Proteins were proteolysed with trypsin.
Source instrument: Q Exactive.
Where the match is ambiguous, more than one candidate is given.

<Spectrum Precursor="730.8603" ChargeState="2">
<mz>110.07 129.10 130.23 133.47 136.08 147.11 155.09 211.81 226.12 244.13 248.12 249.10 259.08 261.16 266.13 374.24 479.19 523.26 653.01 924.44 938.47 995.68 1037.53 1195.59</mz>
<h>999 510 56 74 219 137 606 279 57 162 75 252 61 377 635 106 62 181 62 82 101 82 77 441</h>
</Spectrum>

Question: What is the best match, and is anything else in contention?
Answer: HQSAVSQEGYLNK (99%)

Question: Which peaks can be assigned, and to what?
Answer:
| m/z | ion |
|---|---|
| 110.07 | immonium H |
| 266.13 | b2 |
| 129.10 | y1-H2O |
| 1195.59 | y11 |
| 261.16 | y2 |
| 249.10 | b2-NH3 |
| 136.08 | immonium Y |
| 523.26 | b5 |
| 244.13 | y2-NH3 |
| 147.11 | y1 |
| 374.24 | y3 |
| 938.47 | y8 |
| 924.44 | b9 |
| 1037.53 | y9 |
| 248.12 | b2-H2O |

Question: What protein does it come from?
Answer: Aspartate carbamoyltransferase catalytic subunit (pyrB, P05654), residues 217 to 229.

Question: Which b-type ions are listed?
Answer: b2, b5 and b9.

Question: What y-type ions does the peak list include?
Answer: y1, y2, y3, y8, y9 and y11.